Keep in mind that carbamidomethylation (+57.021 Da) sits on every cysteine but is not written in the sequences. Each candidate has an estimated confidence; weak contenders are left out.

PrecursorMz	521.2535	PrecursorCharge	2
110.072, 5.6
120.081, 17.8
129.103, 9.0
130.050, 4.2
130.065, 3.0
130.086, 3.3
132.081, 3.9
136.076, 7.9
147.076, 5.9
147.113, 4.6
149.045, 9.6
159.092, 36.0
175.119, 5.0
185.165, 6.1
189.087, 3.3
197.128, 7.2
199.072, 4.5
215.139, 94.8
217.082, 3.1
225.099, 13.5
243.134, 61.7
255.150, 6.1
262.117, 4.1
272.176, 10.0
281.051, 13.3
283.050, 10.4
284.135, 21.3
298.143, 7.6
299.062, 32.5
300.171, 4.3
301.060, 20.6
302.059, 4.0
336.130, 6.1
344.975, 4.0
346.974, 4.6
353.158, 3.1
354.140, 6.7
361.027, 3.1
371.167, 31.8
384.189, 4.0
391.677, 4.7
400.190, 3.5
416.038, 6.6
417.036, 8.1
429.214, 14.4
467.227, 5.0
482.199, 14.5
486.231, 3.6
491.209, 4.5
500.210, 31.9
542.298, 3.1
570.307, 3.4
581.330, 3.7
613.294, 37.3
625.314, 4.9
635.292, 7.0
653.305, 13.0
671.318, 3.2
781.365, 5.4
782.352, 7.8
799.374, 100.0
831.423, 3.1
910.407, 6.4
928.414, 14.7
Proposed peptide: IEWLESHQ (confidence 99%)
Modifications: none
Molecular formula: C47H68N12O15
Cleavages seen: 7 of 7
Protein match: Endoplasmic reticulum chaperone BiP (HSPA5, P11021)
Protein positions: 602-609
Organism: Homo sapiens
Stretches of unproven order: none
Matched peaks: 110.072 (immonium H); 130.050 (y1-NH3); 147.076 (y1); 159.092 (immonium W); 189.087 (internal ES-CO); 199.072 (internal ES-H2O); 215.139 (a2); 217.082 (internal ES); 225.099 (internal SH); 243.134 (b2); 272.176 (internal WL-CO); 284.135 (y2); 298.143 (y5-H2O++); 300.171 (internal WL); 353.158 (y3-H2O); 354.140 (y3-NH3); 371.167 (y3); 391.677 (y6-NH3++); 400.190 (y6++); 429.214 (b3); 467.227 (internal LESH); 482.199 (y4-H2O); 500.210 (y4); 542.298 (b4); 613.294 (y5); 781.365 (y6-H2O); 782.352 (y6-NH3); 799.374 (y6); 910.407 (y7-H2O); 928.414 (y7)

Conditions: The sample was sourced from Homo sapiens. The data were collected using HCD fragmentation.